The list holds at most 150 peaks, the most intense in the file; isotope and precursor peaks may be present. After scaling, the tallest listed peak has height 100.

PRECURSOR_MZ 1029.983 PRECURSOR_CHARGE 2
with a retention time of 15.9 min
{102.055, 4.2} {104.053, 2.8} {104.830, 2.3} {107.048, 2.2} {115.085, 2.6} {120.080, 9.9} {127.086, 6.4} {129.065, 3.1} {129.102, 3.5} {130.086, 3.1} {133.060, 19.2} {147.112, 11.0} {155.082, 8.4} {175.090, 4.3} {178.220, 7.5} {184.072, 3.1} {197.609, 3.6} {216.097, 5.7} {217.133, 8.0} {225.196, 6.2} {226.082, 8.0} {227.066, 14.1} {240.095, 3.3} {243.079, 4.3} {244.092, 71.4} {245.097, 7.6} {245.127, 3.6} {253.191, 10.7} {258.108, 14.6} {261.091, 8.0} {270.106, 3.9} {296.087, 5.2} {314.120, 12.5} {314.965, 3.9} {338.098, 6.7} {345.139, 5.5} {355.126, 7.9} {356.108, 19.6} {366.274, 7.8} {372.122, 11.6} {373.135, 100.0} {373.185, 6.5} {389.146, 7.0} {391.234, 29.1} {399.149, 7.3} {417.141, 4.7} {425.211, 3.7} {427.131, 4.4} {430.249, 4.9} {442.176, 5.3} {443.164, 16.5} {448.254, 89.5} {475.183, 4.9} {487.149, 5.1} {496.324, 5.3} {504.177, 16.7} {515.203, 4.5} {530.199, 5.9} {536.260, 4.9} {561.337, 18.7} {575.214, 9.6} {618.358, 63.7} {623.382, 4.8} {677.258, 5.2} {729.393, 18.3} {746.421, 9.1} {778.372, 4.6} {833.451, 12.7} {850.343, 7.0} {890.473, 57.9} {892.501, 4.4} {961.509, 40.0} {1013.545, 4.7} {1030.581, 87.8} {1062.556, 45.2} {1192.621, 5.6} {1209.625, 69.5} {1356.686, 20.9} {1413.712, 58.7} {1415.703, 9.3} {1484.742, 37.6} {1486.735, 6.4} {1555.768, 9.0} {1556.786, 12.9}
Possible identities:
1. DQEMAAGFFTAGSQGLGPFK, probability 0.99
Molecular formula: C92H135N23O29S
Calculated mass: 2057.9517 Da
Share of listed intensity explained: 73%
Bond coverage: 17 of 19
Neutral mass: 2057.951 Da
Residues the ladder does not order: D1-Q2, P18-F19
Matched peaks: 102.055 (immonium E), 104.053 (immonium M), 120.080 (immonium F), 127.086 (GP-CO internal), 129.065 (AG internal), 129.102 (y1-H2O), 130.086 (y1-NH3), 147.112 (y1), 155.082 (GP internal), 216.097 (a2), 217.133 (PF-CO internal), 226.082 (b2-H2O), 227.066 (b2-NH3), 240.095 (QE-H2O internal), 243.079 (EM-H2O internal), 244.092 (b2), 245.097 (b2 M+1), 245.127 (PF internal), 258.108 (QE internal), 261.091 (EM internal), 345.139 (a3), 355.126 (b3-H2O), 356.108 (b3-NH3), 373.135 (b3), 389.146 (QEM internal), 391.234 (y3), 448.254 (y4), 487.149 (b4-NH3), 504.177 (b4), 561.337 (y5), 575.214 (b5), 618.358 (y6), 729.393 (y7-NH3), 746.421 (y7), 833.451 (y8), 850.343 (b8), 890.473 (y9), 961.509 (y10), 1062.556 (y11), 1209.625 (y12), 1356.686 (y13), 1413.712 (y14), 1484.742 (y15)

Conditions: Protease for the digest: trypsin. The mass spectrometer was Orbitrap Fusion Lumos.